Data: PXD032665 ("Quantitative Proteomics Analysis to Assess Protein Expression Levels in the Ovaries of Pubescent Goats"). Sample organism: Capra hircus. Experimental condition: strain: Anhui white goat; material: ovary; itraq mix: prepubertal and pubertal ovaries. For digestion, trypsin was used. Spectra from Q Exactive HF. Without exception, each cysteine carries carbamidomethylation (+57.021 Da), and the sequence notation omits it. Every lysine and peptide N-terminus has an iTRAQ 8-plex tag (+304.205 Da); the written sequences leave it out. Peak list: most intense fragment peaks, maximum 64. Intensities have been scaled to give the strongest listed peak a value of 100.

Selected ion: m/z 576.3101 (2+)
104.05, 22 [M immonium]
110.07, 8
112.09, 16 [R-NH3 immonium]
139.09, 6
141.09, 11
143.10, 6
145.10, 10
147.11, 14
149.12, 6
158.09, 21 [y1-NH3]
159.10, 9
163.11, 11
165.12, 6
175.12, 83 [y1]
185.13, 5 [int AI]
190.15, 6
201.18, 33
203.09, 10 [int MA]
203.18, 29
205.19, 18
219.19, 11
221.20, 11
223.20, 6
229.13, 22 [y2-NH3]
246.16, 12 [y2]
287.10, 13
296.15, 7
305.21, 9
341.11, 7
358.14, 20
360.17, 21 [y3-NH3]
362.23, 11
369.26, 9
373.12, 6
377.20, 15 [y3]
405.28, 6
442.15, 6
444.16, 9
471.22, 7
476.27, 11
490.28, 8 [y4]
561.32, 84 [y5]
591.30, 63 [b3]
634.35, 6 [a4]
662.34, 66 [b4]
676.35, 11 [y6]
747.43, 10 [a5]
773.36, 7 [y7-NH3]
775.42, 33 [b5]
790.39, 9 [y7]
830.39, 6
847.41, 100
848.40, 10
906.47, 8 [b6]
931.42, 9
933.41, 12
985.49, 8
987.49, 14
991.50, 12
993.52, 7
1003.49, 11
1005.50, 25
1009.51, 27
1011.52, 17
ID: GNDAIMAR, 0.99
Mods: only the fixed ones; Formula: C40[13C]7H82N15[15N]O15S; Calculated monoisotopic mass: 1150.6071 Da; Matched intensity: 48%; Cleavages seen: 7 of 7; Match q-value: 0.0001; Neutral mass: 1150.606 Da; Order taken from the database: none